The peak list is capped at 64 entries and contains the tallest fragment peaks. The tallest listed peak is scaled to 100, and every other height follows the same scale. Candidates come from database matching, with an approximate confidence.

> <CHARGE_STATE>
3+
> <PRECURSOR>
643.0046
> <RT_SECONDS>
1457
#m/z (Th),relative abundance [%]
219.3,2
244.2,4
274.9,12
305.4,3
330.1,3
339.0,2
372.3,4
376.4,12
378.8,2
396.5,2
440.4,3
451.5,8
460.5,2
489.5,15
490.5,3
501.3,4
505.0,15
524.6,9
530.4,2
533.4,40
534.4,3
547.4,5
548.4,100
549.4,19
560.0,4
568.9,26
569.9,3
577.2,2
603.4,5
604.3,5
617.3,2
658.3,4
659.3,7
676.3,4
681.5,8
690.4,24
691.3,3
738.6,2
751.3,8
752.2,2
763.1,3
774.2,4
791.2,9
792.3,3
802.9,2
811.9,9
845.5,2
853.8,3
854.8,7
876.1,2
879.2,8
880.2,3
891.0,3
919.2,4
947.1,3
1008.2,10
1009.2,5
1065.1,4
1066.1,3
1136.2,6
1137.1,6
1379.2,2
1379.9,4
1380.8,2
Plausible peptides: {"[iTRAQ8plex]-ALDM[Oxidation]QEGADQPK[iTRAQ8plex]": "firm"}
Modifications: an iTRAQ 8-plex tag on the N-terminus, oxidation on M4 and an iTRAQ 8-plex tag on K12
Theoretical neutral mass: 1925.9978 Da
Error: -3.0 ppm
Share of listed intensity explained: 71%
Bond coverage: 9 of 11
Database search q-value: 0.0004
Source protein: 6-phosphofructo-2-kinase/fructose-2,6-bisphosphatase 2 (Pfkfb2, Q9JJH5)
Neutral mass: 1925.992 Da
Order taken from the database: A1-L2, P11-K12
Peaks accounted for: 274.9: y2 2+ | 376.4: b4 2+ or b1 | 451.5: y1 or y6-H2O 2+ | 489.5: b2 | 490.5: b2 isotope | 505.0: b6 2+ | 524.6: y7 2+ or b7-H2O 2+ | 533.4: b7 2+ | 548.4: y2 | 549.4: y2 isotope | 568.9: b8 2+ | 604.3: b3 | 659.3: y3-NH3 | 676.3: y3 | 690.4: b10 2+ | 751.3: b4 | 752.2: b4 isotope | 791.2: y4 | 792.3: y4 isotope | 845.5: y5-NH3 | 879.2: b5 | 880.2: b5 isotope | 1008.2: b6 | 1009.2: b6 isotope

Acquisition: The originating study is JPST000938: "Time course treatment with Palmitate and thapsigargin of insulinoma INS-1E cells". Sample: Rattus rattus. Sample details: material: INS-1E insulinoma cells; strain: INS-1E. Proteins were cut into peptides with trypsin. Measured on LTQ Orbitrap Velos (CID). Fragments were measured at unit resolution, so match them within 0.5 m/z.